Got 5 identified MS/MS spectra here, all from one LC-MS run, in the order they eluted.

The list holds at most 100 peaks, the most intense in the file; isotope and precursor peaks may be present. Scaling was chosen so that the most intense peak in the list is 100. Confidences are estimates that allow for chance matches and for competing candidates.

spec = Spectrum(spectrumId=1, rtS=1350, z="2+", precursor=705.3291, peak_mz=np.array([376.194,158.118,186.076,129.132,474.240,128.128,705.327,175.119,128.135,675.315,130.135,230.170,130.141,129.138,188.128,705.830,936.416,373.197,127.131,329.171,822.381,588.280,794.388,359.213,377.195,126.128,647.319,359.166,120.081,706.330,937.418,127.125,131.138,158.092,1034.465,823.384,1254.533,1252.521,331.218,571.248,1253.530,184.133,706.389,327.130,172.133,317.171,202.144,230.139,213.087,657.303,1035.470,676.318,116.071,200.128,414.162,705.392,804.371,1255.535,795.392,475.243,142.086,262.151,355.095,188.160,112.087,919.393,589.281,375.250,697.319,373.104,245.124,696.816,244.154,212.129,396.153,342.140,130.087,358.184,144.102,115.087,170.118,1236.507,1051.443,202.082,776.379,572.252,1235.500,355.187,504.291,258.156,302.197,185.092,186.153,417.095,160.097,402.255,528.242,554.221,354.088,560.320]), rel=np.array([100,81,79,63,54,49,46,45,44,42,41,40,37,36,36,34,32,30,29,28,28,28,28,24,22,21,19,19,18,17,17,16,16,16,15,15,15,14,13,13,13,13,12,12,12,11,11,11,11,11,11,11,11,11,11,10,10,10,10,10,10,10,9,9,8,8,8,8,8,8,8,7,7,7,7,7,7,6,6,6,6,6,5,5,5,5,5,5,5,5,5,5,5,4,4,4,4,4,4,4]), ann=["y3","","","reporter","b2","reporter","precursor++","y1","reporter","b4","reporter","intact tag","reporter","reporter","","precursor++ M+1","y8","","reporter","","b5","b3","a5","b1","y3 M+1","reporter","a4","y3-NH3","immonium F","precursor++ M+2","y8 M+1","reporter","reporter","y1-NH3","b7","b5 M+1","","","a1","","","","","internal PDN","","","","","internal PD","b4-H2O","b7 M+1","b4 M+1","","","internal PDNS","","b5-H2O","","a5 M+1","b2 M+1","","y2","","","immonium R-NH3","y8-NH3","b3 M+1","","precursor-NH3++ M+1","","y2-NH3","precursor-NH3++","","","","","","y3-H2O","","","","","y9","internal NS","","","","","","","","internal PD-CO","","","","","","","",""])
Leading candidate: [TMT6plex]-EDNSFPDNSR, probability 99%

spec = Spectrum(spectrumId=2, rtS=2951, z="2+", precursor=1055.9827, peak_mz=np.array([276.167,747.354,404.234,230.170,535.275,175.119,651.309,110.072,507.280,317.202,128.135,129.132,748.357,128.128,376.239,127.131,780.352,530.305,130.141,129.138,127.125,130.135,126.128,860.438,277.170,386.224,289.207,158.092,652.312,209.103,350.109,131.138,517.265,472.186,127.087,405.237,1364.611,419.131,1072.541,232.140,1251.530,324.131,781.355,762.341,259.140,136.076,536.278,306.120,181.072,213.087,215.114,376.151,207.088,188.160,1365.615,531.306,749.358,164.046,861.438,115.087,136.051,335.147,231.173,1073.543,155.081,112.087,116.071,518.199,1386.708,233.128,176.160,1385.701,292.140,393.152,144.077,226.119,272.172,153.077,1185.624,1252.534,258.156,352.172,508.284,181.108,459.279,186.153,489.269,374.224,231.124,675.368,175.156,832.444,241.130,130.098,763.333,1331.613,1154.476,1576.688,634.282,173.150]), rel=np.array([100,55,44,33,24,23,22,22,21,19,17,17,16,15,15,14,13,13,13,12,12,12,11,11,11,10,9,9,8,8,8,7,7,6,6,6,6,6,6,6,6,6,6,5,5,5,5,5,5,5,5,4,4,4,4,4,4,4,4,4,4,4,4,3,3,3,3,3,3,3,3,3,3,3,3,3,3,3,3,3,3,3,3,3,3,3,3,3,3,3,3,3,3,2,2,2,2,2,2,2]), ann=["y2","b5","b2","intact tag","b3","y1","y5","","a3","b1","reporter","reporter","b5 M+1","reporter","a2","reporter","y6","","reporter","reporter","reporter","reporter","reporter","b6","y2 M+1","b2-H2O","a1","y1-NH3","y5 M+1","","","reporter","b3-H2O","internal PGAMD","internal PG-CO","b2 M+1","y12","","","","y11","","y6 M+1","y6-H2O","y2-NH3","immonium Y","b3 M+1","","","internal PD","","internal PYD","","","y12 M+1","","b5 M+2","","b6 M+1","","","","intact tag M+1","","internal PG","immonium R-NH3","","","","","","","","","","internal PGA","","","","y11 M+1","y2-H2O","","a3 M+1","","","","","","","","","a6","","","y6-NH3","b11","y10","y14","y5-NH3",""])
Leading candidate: [TMT6plex]-SSMPDLPGAMDEPYDTR, probability 99%

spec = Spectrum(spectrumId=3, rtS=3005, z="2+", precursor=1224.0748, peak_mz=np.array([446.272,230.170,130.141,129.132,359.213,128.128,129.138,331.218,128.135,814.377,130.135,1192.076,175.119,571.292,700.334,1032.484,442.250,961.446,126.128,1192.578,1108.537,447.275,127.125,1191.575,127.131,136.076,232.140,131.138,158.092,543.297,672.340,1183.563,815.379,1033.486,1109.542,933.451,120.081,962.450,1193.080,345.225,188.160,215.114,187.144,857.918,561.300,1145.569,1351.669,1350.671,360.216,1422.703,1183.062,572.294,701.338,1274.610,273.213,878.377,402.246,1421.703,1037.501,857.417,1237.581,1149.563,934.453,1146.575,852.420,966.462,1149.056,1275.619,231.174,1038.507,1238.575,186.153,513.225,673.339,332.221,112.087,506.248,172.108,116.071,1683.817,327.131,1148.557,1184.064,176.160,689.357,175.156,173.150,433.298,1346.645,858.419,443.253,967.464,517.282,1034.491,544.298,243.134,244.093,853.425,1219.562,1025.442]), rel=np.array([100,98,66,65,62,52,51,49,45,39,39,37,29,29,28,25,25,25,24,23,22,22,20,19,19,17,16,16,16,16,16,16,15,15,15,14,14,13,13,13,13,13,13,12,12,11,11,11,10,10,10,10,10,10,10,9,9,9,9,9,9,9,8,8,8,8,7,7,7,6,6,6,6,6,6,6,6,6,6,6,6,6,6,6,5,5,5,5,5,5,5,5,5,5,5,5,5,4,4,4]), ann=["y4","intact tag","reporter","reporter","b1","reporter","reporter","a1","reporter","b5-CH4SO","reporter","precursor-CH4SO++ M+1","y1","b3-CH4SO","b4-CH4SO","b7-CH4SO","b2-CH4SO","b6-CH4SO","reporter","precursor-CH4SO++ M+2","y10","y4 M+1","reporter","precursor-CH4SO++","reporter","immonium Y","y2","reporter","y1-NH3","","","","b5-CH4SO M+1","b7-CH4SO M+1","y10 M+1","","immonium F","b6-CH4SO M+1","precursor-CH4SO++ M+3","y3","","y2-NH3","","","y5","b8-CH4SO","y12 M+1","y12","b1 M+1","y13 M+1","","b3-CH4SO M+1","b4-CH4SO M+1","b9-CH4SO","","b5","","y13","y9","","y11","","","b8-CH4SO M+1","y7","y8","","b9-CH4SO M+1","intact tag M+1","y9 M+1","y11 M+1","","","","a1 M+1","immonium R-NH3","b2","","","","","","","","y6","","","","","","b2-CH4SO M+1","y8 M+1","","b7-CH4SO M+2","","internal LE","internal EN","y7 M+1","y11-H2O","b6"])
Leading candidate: [TMT6plex]-EM[Oxidation]EENFALEAANYQDTIGR at M+1, probability 90%

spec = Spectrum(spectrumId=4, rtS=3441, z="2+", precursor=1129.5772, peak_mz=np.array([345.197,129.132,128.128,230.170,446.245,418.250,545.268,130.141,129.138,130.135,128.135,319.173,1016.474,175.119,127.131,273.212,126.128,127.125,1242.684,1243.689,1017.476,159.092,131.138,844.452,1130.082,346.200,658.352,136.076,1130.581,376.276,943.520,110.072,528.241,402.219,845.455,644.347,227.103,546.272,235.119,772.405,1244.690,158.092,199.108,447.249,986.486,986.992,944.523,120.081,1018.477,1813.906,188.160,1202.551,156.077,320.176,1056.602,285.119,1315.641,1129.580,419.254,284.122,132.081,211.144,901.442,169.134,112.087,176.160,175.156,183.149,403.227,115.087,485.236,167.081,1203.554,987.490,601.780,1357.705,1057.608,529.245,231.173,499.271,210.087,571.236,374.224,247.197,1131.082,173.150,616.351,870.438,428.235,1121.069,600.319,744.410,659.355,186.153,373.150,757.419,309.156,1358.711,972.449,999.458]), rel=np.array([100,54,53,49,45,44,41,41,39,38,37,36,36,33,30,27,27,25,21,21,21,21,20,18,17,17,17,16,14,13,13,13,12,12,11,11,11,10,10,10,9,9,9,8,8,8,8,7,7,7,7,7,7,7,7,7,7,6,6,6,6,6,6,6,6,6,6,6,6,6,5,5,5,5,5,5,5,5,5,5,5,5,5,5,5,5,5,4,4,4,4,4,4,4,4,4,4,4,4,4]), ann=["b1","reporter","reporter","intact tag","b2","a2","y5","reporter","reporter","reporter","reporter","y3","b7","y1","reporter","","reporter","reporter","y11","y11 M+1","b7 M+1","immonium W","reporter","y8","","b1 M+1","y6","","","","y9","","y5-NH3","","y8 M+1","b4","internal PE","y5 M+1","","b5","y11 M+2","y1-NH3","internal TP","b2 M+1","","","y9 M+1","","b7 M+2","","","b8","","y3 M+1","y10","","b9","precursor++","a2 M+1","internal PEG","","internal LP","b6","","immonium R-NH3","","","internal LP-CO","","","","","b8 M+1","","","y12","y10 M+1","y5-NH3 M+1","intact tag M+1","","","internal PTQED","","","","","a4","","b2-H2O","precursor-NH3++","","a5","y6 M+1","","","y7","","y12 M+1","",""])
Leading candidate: [TMT6plex]-DTPTQEDWLVSVLPEGSR, probability 99%

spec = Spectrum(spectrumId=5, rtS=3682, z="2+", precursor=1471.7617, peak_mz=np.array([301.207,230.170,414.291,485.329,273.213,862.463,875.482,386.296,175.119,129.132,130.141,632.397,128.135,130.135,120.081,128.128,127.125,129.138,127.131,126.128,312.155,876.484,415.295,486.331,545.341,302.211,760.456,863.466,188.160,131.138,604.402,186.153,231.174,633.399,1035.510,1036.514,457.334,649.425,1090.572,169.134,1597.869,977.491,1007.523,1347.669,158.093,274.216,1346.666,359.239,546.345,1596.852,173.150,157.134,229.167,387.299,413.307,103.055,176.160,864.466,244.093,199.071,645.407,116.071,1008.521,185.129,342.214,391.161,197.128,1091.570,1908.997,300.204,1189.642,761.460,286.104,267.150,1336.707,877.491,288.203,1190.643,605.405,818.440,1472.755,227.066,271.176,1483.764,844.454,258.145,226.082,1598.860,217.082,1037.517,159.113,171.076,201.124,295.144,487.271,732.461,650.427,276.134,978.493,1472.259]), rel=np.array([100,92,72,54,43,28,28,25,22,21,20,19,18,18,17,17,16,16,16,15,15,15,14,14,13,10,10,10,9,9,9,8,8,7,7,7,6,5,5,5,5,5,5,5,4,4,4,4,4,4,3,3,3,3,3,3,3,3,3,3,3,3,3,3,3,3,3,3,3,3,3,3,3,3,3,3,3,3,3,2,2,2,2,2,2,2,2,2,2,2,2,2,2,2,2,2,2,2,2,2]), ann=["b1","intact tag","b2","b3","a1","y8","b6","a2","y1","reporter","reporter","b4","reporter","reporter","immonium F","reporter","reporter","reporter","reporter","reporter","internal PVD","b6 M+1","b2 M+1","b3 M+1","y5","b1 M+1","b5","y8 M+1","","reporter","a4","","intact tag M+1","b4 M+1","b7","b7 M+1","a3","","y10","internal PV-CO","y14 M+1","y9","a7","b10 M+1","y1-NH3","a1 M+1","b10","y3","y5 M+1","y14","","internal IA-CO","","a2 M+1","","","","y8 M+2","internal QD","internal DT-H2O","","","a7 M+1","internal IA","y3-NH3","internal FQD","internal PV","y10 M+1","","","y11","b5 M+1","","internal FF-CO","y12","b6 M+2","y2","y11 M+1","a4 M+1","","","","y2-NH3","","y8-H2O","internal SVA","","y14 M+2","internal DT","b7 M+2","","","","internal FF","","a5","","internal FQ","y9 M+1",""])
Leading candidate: [TMT6plex]-AIAFQDC[Carbamidomethyl]PVDLFFVLDTSESVALR, probability 99%

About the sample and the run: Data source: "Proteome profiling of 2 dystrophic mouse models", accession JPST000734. Taxon: Mus musculus. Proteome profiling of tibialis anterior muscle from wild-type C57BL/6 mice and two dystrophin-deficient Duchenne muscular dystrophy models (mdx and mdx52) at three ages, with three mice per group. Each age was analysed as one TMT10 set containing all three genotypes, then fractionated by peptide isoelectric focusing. Experimental condition: strain: C57BL/6 background; material: tibialis anterior muscle; health: mixed: healthy and Duchenne muscular dystrophy models; multiplexed genotypes: wild type, mdx, mdx52 (3 mice each); fraction: IEF fraction 07. Peptides were produced with trypsin as the protease. Instrument: Q Exactive (fragmentation by HCD).